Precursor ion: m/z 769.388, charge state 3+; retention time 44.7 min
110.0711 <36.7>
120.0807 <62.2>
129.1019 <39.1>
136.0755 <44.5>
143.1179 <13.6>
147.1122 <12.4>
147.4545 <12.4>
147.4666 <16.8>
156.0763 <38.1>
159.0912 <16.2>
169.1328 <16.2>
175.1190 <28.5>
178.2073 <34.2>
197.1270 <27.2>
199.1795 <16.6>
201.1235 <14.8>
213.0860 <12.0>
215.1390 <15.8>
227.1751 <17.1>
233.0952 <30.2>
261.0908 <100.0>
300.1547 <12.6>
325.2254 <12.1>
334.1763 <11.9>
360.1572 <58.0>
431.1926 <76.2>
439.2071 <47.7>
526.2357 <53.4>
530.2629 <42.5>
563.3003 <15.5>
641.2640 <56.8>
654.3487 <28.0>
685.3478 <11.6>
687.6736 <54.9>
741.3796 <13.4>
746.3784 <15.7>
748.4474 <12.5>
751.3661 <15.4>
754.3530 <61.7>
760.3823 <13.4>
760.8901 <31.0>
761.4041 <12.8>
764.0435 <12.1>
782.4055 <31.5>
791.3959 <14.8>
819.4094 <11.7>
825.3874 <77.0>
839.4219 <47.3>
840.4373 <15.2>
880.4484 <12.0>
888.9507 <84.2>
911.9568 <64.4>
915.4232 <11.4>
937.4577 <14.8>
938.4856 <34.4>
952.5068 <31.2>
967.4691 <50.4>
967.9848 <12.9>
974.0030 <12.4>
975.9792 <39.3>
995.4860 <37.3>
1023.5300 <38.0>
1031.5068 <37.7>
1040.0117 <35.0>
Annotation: 156.0763 y1, 439.2071 y3, 526.2357 y4, 641.2640 y5, 754.3530 y6, 825.3874 y7, 938.4856 y8, 995.4860 y9, 840.4373 y15++, 888.9507 y16++, 974.0030 y18++, 1023.5300 y19++, 261.0908 b2, 360.1572 b3, 431.1926 b4, 530.2629 b5, 741.3796 b14++, 880.4484 y16-NH3++, 233.0952 a2, 169.1328 VP-CO internal, 197.1270 VP internal, 300.1547 EVA internal, 325.2254 PVK internal, 110.0711 imm. H, 159.0912 imm. W
Likeliest peptide: MEVAVPVKQEAEGLALDSPWH
Match confidence: secure
PTMs: none; Molecular formula: C103H160N26O32S; Matched intensity: 51%; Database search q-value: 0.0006; Specificity: one end was not made by the enzyme; Order not shown by the fragments: M1-E2, V7-E12, P19-W20

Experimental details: Instrument: Orbitrap Fusion ETD, HCD. Sample: chemically synthesised peptides.